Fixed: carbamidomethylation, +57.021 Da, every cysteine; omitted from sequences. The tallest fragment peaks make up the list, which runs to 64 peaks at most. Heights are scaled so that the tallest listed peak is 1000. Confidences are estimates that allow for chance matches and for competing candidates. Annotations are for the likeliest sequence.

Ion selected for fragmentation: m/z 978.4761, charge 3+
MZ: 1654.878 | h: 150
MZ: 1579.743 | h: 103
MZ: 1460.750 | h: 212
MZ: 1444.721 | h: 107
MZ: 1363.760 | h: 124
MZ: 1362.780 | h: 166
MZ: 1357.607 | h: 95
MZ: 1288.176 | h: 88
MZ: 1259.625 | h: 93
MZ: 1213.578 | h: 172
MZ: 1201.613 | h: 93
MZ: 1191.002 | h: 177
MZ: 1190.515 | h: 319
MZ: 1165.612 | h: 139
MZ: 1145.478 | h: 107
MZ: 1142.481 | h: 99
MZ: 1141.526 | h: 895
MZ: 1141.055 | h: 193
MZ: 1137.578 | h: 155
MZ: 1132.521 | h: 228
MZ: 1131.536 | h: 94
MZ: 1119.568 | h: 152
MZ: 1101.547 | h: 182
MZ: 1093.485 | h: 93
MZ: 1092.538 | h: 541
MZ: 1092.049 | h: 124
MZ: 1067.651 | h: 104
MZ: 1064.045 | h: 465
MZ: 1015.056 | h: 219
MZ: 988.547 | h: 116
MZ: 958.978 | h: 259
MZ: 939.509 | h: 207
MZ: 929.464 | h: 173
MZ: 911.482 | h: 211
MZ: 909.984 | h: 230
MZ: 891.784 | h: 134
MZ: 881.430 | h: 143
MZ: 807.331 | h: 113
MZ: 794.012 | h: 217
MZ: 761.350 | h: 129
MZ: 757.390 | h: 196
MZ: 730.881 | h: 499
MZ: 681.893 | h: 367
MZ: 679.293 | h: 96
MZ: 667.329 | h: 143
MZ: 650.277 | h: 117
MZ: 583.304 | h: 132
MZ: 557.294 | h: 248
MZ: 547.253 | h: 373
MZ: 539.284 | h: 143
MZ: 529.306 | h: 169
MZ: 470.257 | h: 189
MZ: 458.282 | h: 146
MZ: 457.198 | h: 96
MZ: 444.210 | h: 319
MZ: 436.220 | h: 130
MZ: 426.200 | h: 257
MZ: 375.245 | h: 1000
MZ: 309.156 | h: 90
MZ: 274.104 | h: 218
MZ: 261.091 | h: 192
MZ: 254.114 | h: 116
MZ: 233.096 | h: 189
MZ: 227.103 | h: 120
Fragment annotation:
  375.245 y3+
  730.881 y13++
  1064.045 y19++
  547.253 PSSFQ internal
  681.893 y13-H3PO4++
  958.978 y17++
  909.984 y17-H3PO4++
  1015.056 y19-H3PO4++
  1460.750 y13+
  939.509 y8+
  261.091 b2+
  233.096 a2+
  470.257 y8++
  1362.780 y13-H3PO4+
  1119.568 y20-NH3++
  458.282 y4-H3PO4+
  667.329 PLPETE internal
  1165.612 y10+
  891.784 y24+++
  583.304 y10++
  807.331 b7+
  1201.613 y21++
  1288.176 y24-H3PO4++
Sequences that fit:
#1 MEPSSFQPLPETEPPTPEPGPK(+4)T(ph)PPR(+6) 0.90
PTMs: a SILAC label on K22, phosphorylation on T23 and a heavy SILAC label on R26; Chemical formula: C121[13C]6H192[2H]4N31O44PS; Calculated monoisotopic mass: 2932.3963 Da; Mass error: +3.5 ppm; Share of listed intensity explained: 43%; Bonds covered: 8 of 25; Protein's organism: Homo sapiens

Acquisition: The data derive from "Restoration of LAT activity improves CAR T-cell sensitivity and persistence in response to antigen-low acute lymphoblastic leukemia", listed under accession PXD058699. organism=Homo sapiens. Experimental condition: strain: Jurkat (CD22BBz CAR clone) co-incubated with NALM6; material: cells; time: 15 min co-incubation; extract: phosphopeptides (TiO2 and Fe-NTA enrichment); fraction: high pH fraction 11. The enzyme used for digestion was trypsin. Spectra were acquired by HCD fragmentation; the instrument was Q Exactive HF-X.